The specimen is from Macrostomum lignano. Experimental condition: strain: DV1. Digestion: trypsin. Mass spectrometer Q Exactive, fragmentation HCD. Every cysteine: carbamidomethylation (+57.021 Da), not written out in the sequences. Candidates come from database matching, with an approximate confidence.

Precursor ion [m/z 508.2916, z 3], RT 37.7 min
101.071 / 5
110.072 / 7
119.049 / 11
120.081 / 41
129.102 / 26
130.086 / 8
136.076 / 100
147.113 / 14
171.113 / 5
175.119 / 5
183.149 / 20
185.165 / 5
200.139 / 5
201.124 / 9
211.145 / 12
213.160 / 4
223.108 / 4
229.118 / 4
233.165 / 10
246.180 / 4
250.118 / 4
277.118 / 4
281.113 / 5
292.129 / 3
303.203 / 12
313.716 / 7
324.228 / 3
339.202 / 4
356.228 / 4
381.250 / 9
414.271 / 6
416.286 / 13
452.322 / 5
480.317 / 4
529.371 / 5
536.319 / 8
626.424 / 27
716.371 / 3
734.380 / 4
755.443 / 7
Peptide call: KLNYQSYPLLGVK
Certainty: confident, 99%
Mass error: -1.7 ppm | Explained intensity: 67% | Bond coverage: 8 of 12 | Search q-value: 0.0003 | Neutral mass: 1521.853 Da | Stretches of unproven order: K1-N3, Y4-S6
Ion assignments:
- 101.071: imm Q
- 129.102: y1-H2O+
- 130.086: y1-NH3+
- 136.076: imm Y
- 147.113: y1+
- 171.113: internal LG
- 183.149: internal PL-CO
- 211.145: internal PL
- 246.180: y2+
- 292.129: internal YQ
- 303.203: y3+
- 313.716: y6++
- 324.228: internal PLL
- 339.202: b3-NH3+
- 356.228: b3+
- 381.250: internal PLLG
- 416.286: y4+
- 480.317: internal PLLGV
- 529.371: y5+
- 626.424: y6+
- 716.371: b6-H2O+
- 734.380: b6+